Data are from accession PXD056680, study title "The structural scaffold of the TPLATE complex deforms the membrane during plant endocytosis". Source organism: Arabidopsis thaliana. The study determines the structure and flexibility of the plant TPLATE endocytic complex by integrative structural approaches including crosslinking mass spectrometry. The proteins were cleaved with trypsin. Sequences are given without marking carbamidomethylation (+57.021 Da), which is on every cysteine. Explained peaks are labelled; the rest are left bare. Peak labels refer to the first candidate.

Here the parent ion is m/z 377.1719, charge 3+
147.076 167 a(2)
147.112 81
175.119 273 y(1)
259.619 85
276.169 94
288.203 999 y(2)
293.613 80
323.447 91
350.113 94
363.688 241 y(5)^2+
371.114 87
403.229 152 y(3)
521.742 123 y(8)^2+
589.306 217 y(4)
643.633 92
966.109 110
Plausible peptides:
- SSDNHWDLR (0.99)
Mods: none | Calculated mass: 1128.4948 Da | Mass error: -0.9 ppm | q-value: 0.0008